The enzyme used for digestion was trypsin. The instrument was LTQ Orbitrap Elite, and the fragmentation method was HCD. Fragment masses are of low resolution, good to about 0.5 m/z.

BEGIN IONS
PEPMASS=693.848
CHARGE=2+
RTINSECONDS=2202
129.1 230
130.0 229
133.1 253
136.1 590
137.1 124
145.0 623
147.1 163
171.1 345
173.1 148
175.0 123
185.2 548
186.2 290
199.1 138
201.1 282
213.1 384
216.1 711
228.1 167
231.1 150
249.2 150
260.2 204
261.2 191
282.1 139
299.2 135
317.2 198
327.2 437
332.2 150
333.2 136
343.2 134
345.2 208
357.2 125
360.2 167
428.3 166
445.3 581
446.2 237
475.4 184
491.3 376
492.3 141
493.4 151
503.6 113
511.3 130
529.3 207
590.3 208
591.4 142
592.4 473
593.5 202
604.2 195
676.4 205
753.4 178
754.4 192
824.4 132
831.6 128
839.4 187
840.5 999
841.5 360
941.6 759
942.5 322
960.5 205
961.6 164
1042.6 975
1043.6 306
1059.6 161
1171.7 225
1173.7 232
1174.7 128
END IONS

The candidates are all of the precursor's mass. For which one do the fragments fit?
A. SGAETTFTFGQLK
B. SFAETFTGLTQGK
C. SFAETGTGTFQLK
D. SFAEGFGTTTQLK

A; SGAETTFTFGQLK.

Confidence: secure, 99%
Identified fragments:
| m/z | ion |
|---|---|
| 129.1 | y1-H2O |
| 145.0 | b2 |
| 147.1 | y1 |
| 216.1 | b3 |
| 260.2 | y2 |
| 317.2 | a4 |
| 327.2 | b4-H2O |
| 345.2 | b4 |
| 428.3 | b5-H2O or y4-NH3 |
| 445.3 | y4 |
| 446.2 | b5 |
| 529.3 | b6-H2O |
| 592.4 | y5 |
| 593.5 | y5 isotope |
| 676.4 | b7-H2O or y6-NH3 |
| 840.5 | y7 |
| 841.5 | y7 isotope |
| 941.6 | y8 |
| 1042.6 | y9 |
| 1043.6 | y9 isotope |
| 1171.7 | y10 |